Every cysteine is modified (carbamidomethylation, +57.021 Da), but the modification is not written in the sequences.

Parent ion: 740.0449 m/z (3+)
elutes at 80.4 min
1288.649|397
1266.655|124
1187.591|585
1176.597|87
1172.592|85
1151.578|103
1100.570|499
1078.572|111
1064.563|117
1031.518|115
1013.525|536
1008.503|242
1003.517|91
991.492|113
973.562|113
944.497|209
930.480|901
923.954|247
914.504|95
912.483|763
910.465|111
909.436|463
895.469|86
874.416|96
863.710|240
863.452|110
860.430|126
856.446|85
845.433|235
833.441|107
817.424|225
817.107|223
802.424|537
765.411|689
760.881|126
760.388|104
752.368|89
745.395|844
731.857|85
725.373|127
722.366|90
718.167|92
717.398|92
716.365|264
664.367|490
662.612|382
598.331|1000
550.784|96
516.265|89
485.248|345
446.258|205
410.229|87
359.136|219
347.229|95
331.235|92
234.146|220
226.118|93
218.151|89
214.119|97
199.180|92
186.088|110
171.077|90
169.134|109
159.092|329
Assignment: N[Deamidated]GRGVIFGQTSSTFTFADLAK
Confidence: almost certain
Modified residues: deamidation on N1
Chemical formula: C99H152N26O32
Backbone bonds with an ion: 14 of 20
Observed mass: 2217.113 Da
Residues the ladder does not order: N1-V5, F16-A17, A20-K21
Peak annotations:
ion	m/z
y2 +AK	218.151
y3 +L	331.235
y4 +D	446.258
y6 +FA	664.367
y7 +T	765.411
y8 +F	912.483
y9 +T	1013.525
y10 +S	1100.570
y10²⁺	550.784
y11 +S	1187.591
y12 +T	1288.649
b5	485.248
b6 +I	598.331
b7 +F	745.395
b8 +G	802.424
b9 +Q	930.480
b10 +T	1031.518
b10²⁺	516.265
y8-NH3	895.469
int(GQ)	186.088

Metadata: In terms of species, the sample is from Homo sapiens. Peptides were produced with trypsin as the protease. Fragmented using HCD.